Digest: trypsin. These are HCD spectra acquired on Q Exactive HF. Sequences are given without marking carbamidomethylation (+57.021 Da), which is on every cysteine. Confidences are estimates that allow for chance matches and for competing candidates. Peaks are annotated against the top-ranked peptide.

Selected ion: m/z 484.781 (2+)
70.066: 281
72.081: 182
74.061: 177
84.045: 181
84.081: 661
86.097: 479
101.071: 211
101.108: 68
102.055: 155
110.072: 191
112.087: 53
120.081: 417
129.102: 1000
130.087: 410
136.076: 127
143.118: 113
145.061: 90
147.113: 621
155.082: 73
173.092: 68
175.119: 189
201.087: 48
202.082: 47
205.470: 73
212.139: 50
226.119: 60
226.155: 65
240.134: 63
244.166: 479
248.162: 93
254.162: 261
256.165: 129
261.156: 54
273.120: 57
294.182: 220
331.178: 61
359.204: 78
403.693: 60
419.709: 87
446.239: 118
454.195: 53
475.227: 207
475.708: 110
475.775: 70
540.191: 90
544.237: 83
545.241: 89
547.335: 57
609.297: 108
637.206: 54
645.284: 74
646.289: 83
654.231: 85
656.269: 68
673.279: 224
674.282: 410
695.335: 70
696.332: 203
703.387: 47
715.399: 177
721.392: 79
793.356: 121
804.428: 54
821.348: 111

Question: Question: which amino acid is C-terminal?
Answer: Lysine (K).

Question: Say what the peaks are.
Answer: 147.11 = y(1)+; 248.16 = y(2)+; 715.40 = y(7)+; 254.16 = b(2)+; 547.34 = b(5)+; 721.39 = b(7)+; 129.10 = y(1)-H2O+; 130.09 = y(1)-NH3+; 703.39 = b(7)-H2O+; 804.43 = b(8)-H2O+; 475.78 = prec-H2O++; 294.18 = PPV internal; 70.07 = P immonium; 72.08 = V immonium; 74.06 = T immonium; 84.08 = K-NH3 immonium; 101.11 = K immonium; 112.09 = R-NH3 immonium

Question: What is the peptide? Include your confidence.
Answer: PRPPVSSTK
Est. probability: 0.95
Alternative assignments: n/a

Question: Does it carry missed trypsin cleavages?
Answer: No, none.

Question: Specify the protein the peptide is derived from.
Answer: Nuclear cap-binding protein subunit 3 (NCBP3, Q53F19), residues 479 to 487.

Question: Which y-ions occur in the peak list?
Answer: y1, y2 and y7.